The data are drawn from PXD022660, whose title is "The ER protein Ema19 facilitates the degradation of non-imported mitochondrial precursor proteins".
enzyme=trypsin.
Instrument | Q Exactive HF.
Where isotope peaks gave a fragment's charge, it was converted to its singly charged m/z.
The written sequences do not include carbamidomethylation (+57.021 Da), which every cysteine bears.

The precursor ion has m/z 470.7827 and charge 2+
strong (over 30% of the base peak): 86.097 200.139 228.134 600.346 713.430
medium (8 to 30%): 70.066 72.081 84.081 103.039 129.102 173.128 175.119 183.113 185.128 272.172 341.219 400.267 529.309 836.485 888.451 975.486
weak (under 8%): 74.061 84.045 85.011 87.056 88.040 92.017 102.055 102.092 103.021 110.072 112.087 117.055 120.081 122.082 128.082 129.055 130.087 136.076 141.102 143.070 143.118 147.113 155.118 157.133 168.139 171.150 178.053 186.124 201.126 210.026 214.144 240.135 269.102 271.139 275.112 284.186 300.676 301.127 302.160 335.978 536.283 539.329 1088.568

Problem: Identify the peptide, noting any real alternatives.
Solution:
#1 NILAEKPR - 99%

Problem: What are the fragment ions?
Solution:
70.066: immonium P
84.045: immonium E-H2O
84.081: immonium K-NH3
86.097: immonium L/I
87.056: a1
102.055: immonium E
112.087: immonium R-NH3
157.133: int. LA-CO
175.119: y1
185.128: int. LA
200.139: a2
228.134: b2
272.172: y2
300.676: y5^2
341.219: b3
400.267: y3
529.309: y4
600.346: y5
713.430: y6

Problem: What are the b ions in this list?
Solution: b2 and b3.